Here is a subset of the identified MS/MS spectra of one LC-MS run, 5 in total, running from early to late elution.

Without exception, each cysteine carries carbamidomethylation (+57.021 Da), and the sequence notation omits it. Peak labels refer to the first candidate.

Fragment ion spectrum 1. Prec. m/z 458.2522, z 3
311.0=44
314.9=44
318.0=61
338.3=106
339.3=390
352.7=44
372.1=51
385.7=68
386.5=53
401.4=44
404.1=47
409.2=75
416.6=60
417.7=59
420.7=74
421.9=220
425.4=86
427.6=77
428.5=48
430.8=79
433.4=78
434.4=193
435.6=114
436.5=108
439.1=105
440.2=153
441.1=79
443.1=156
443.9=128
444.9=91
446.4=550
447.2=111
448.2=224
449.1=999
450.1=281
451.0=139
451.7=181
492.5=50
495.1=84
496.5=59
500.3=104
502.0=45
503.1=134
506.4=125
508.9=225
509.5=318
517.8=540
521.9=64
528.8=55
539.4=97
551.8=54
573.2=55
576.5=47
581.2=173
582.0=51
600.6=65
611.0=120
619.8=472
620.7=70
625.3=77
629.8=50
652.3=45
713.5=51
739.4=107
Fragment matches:
| m/z | ion |
|---|---|
| 339.3 | y2 +WK(+6) |
| 539.4 | y4 +AE |
| 739.4 | y6 +SL |
| 434.4 | y7^2 +Q |
| 503.1 | y8^2 +H |
| 619.8 | y10^2 +SF |
| 506.4 | b4 |
| 517.8 | b9^2 |
| 611.0 | b10^2 or y10-H2O^2 |
Top hit: K(+6)SFHQSLAEWK(+6)
How sure: high, 99%
Molecular formula: C51[13C]12H93N17O17
Monoisotopic mass: 1371.7338 Da
Observed mass: 1371.735 Da
Order not fixed by the main ion series: S2-F3, S6-L7, A8-E9, W10-K11

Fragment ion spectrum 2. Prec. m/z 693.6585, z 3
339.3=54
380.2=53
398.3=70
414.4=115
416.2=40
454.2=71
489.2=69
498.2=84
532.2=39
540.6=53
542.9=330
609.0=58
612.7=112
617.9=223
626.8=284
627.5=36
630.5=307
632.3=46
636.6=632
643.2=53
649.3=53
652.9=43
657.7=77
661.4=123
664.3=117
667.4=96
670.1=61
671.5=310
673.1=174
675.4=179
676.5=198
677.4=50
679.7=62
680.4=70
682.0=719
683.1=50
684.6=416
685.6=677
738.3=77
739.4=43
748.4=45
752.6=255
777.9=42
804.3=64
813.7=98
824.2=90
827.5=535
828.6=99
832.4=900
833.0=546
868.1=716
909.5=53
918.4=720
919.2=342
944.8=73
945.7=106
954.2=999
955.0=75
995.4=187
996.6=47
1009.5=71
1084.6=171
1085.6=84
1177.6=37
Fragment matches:
| m/z | ion |
|---|---|
| 339.3 | y3 +ASR(+6) |
| 454.2 | y4 +D |
| 827.5 | y7 +PYI |
| 414.4 | y7^2 |
| 1084.6 | y9 +PC |
| 542.9 | y9^2 |
| 671.5 | y11^2 +PC |
| 752.6 | y12^2 +R(+6) |
| 832.4 | y13^2 +C |
| 868.1 | y14^2 +A |
| 918.4 | y15^2 +T |
| 612.7 | y15^3 |
| 954.2 | y16^2 +A |
| 636.6 | y16^3 |
| 416.2 | b5 |
| 738.3 | b7 +CR(+6) |
| 995.4 | b9 +PC |
| 498.2 | b9^2 |
| 626.8 | b11^2 +PC |
| 675.4 | b12^2 +P |
| 813.7 | b14^2 +YI |
| 398.3 | b5-H2O |
| 617.9 | b11-H2O^2 |
| 739.4 | b7 13C |
| 828.6 | y7 13C |
| 996.6 | b9 13C |
| 1085.6 | y9 13C |
Top hit: ATATACR(+6)PCPCPYIDASR(+6)
How sure: high, 99%
Molecular formula: C72[13C]12H135N27O28S3
Monoisotopic mass: 2077.9535 Da
Observed mass: 2077.954 Da
Order not fixed by the main ion series: A1-T2, P8-C9, P10-C11, Y13-I14, A16-R18

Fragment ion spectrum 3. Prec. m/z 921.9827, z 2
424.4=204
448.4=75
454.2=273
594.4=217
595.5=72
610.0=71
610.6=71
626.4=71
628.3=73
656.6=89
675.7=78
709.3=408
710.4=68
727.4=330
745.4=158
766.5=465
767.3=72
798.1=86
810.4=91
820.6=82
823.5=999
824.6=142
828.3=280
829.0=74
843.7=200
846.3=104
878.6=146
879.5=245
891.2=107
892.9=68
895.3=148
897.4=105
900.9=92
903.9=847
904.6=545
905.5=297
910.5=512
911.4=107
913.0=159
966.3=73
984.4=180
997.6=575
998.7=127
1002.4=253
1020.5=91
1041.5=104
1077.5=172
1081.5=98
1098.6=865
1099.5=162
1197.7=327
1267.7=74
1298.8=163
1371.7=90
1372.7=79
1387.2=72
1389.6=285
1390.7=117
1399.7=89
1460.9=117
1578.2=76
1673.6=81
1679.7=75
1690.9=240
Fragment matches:
| m/z | ion |
|---|---|
| 454.2 | y4 |
| 766.5 | y7 +PSQ |
| 823.5 | y8 +G |
| 910.5 | y9 +S |
| 997.6 | y10 +S |
| 1098.6 | y11 +T |
| 1197.7 | y12 +V |
| 1298.8 | y13 +T |
| 1399.7 | y14 +T |
| 745.4 | b7 |
| 846.3 | b8 +T |
| 1020.5 | b10 +SS |
| 1077.5 | b11 +G |
| 1389.6 | b14 +PSQ |
| 1690.9 | b17 +STI |
| 628.3 | b6-H2O |
| 727.4 | b7-H2O |
| 1371.7 | b14-H2O |
| 913.0 | precursor-H2O^2 |
| 767.3 | y7 13C |
| 824.6 | y8 13C |
| 911.4 | y9 13C |
| 998.7 | y10 13C |
| 1099.5 | y11 13C |
| 1390.7 | b14 13C |
Top hit: ACLVTTVTSSGPSQSTIK(+6)
How sure: high, 99%
Molecular formula: C70[13C]6H133N21O29S
Monoisotopic mass: 1841.9500 Da
Observed mass: 1841.951 Da
Order not fixed by the main ion series: A1-V4, P12-Q14, S15-I17

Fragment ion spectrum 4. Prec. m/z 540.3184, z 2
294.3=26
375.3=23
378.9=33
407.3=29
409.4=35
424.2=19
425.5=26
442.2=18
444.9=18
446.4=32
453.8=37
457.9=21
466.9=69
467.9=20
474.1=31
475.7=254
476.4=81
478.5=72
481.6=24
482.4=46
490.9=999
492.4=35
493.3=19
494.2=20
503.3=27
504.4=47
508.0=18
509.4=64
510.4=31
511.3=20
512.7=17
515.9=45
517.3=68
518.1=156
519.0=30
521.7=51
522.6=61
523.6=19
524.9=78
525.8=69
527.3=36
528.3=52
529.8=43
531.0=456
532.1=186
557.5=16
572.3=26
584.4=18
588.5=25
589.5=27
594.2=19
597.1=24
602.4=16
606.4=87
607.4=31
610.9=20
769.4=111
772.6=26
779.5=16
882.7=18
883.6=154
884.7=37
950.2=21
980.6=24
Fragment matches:
| m/z | ion |
|---|---|
| 407.3 | y3 +LLR(+6) |
| 478.5 | y4 +A |
| 606.4 | y5 +Q |
| 883.6 | y7 +NY |
| 980.6 | y8 +P |
| 490.9 | y8^2 |
| 589.5 | y5-NH3 |
| 769.4 | y6 or b7-NH3 |
| 531.0 | precursor-H2O^2 |
| 607.4 | y5 13C |
| 884.7 | y7 13C |
Top hit: VPNYQALLR(+6)
How sure: high, 99%
Molecular formula: C43[13C]6H80N14O13
Monoisotopic mass: 1078.6231 Da
Observed mass: 1078.622 Da
Order not fixed by the main ion series: N3-Y4, L7-R9

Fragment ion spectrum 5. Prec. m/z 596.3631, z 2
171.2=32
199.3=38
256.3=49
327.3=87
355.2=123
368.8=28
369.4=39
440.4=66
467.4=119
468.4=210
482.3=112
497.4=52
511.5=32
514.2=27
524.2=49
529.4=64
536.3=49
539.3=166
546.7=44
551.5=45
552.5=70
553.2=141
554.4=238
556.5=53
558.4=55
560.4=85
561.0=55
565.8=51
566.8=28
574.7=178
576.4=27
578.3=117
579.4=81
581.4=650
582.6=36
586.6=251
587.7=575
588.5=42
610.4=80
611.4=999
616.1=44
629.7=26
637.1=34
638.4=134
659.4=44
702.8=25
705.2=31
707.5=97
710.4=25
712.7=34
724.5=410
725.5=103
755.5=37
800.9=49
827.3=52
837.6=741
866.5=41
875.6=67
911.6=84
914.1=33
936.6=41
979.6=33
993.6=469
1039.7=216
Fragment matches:
| m/z | ion |
|---|---|
| 467.4 | y3 +WQK(+6) |
| 554.4 | y4 +S |
| 611.4 | y5 +G |
| 724.5 | y6 +L |
| 837.6 | y7 +L |
| 936.6 | y8 +V |
| 993.6 | y9 +G |
| 497.4 | y9^2 |
| 199.3 | b2 +VV |
| 256.3 | b3 +G |
| 355.2 | b4 +V |
| 468.4 | b5 +L |
| 581.4 | b6 +L |
| 638.4 | b7 +G |
| 725.5 | b8 +S |
| 911.6 | b9 +W |
| 1039.7 | b10 +Q |
| 171.2 | a2 |
| 327.3 | a4 |
| 440.4 | a5 |
| 707.5 | y6-NH3 or b8-H2O |
| 587.7 | precursor-H2O^2 |
| 582.6 | b6 13C |
Top hit: VVGVLLGSWQK(+6)
How sure: high, 99%
Molecular formula: C50[13C]6H92N14O14
Monoisotopic mass: 1190.7119 Da
Observed mass: 1190.712 Da
Order not fixed by the main ion series: none

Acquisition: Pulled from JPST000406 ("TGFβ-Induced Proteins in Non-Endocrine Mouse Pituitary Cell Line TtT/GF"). The sample derives from Mus musculus. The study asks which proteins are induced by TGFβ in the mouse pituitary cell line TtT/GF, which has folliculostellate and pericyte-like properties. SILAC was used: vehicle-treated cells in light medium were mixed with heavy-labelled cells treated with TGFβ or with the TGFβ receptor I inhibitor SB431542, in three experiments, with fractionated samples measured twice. TtT/GF cells SILAC-labelled (light Arg/Lys vs 13C6 Arg/Lys); vehicle (light) mixed with TGFβ or SB431542 (heavy) samples; proteins fractionated into about 24 fractions; LC-MS/MS on LTQ Orbitrap. Recorded for this sample: strain: TtT/GF; material: cultured cells; silac mix: vehicle (light) and SB431542 TGFβ receptor I inhibitor (heavy); fraction: fraction 14. Cleavage enzyme: trypsin. Instrument | LTQ Orbitrap. Fragment m/z values are accurate only to about 0.5.